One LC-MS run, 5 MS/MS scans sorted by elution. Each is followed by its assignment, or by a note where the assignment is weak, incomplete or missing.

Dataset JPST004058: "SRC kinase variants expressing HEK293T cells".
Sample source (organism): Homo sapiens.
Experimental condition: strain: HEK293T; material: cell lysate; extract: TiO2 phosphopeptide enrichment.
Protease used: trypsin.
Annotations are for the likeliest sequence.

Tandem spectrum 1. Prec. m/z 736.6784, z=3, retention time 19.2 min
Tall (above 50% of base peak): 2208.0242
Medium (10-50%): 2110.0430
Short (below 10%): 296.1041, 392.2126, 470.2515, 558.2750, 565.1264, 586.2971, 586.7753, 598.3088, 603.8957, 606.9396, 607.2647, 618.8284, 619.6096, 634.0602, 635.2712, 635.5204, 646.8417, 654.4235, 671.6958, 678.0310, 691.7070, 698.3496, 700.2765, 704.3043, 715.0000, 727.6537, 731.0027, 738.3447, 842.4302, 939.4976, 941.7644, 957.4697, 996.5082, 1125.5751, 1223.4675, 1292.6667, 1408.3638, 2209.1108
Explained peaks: 296.1041 (b2+) | 392.2126 (y4+) | 470.2515 (y9++) | 598.3088 (y12++) | 635.2712 (b11++) | 646.8417 (y13++) | 731.0027 (precursor-NH3+++) | 842.4302 (y8+) | 939.4976 (y9+) | 996.5082 (y10+) | 1292.6667 (y13+) | 2208.0242 (precursor+)
Top hit: KS(ph)PSRLS(ph)PAQGPPQPQSSAK 60% or KS(ph)PS(ph)RLSPAQGPPQPQSSAK 20% or KSPS(ph)RLS(ph)PAQGPPQPQSSAK 5%
Positional isomers that this scan does not fully resolve.

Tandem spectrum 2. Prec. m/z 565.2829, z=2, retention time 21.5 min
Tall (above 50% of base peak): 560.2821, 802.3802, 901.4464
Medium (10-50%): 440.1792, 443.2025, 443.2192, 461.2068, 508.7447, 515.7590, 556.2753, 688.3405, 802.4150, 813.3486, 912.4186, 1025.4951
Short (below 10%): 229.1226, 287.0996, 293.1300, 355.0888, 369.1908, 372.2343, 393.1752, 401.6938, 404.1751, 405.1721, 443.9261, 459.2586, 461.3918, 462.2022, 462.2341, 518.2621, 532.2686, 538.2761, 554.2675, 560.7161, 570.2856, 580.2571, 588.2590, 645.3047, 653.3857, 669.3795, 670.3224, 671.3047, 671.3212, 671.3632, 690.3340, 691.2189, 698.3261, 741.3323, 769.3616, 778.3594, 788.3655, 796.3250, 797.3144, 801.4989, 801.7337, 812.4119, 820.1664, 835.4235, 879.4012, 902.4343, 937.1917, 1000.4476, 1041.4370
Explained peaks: 229.1226 (b2+) | 287.0996 (int GDN) | 393.1752 (y7-NH3++) | 401.6938 (y7++) | 443.2025 (y4-H2O+) | 461.2068 (y4+) | 556.2753 (precursor-H2O++) | 560.2821 (y5+) | 570.2856 (b5+) | 670.3224 (y6-H2O+) | 671.3047 (y6-NH3+) | 688.3405 (y6+) | 802.3802 (y7+) | 901.4464 (y8+)
Top hit: DIVNQVGDNR 99%

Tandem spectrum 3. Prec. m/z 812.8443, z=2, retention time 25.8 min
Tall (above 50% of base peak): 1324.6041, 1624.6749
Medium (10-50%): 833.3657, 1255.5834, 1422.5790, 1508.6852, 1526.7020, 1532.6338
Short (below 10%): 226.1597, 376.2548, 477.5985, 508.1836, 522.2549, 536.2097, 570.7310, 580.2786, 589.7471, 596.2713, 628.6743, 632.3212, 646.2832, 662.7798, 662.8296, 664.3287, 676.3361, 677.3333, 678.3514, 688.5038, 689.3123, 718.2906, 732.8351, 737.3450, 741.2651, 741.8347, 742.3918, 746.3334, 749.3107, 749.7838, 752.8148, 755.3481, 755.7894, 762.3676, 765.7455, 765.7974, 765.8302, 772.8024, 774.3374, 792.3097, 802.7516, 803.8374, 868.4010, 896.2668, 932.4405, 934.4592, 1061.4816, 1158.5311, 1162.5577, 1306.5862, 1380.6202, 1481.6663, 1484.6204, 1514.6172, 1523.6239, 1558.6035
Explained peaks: 689.3123 (y5+) | 746.3334 (y6+) | 792.3097 (b7+) | 803.8374 (precursor-H2O++) | 833.3657 (y7+) | 932.4405 (y8+) | 1061.4816 (y9+) | 1158.5311 (y10+) | 1255.5834 (y11+) | 1324.6041 (y12-H3PO4+) | 1422.5790 (y12+) | 1523.6239 (y13+) | 1624.6749 (precursor+)
Top hit: TTS(ph)PPEVSGYSYEK 95%

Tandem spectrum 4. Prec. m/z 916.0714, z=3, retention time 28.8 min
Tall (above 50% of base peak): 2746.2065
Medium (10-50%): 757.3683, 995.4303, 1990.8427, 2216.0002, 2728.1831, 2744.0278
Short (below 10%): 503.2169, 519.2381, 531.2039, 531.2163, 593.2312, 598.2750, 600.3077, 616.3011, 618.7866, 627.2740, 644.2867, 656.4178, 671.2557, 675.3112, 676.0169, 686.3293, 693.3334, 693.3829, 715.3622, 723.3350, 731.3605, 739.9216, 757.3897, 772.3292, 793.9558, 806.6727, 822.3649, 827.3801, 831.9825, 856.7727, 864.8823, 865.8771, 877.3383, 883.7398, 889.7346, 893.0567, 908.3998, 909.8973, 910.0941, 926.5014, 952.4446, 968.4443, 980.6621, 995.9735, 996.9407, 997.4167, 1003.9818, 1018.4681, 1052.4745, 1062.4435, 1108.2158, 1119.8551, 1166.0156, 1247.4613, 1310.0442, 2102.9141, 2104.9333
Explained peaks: 531.2039 (b5+) | 627.2740 (b6-NH3+) | 644.2867 (b6+) | 757.3683 (b7+) | 827.3801 (b8-NH3+) | 864.8823 (y16++) | 908.3998 (y17++) | 995.4303 (y19++) | 1018.4681 (b10+) | 2102.9141 (y20+) | 2216.0002 (y21+) | 2746.2065 (precursor+)
Top hit: ASEENLLSSSSVPSADRDSS(ph)PTTNSK 30% or ASEENLLSSSSVPSADRDSSPTTNS(ph)K 5% or ASEENLLSSSSVPSADRDS(ph)SPTTNSK 5%
Positional isomers that this scan does not fully resolve.

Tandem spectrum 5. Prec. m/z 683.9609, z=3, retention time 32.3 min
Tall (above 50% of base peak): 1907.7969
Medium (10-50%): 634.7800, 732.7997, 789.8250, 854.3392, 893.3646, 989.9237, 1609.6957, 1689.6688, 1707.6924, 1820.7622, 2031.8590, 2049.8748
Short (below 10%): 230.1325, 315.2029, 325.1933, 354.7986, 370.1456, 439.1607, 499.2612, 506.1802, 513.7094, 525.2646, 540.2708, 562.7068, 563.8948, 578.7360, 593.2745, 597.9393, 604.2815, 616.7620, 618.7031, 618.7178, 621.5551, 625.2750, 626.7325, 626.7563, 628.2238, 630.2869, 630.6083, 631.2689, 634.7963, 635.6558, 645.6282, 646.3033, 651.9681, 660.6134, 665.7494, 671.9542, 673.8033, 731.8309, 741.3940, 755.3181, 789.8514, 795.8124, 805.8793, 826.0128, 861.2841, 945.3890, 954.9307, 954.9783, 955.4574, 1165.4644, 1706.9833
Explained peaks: 325.1933 (b4-H2O+) | 513.7094 (y9-H3PO4++) | 626.7325 (y10++) | 732.7997 (y12++) | 755.3181 (y6+) | 789.8250 (y13++) | 854.3392 (y14++) | 945.3890 (y16-H2O++) | 989.9237 (y17++) | 1609.6957 (y14-H3PO4+) | 1689.6688 (y14-H2O+) | 1707.6924 (y14+) | 1820.7622 (y15+) | 1907.7969 (y16+) | 2049.8748 (precursor+)
Top hit: AASIENVLQDSS(ph)PEHC(cam)GR 75% or AASIENVLQDS(ph)SPEHC(cam)GR 25%
Positional isomers that this scan does not fully resolve.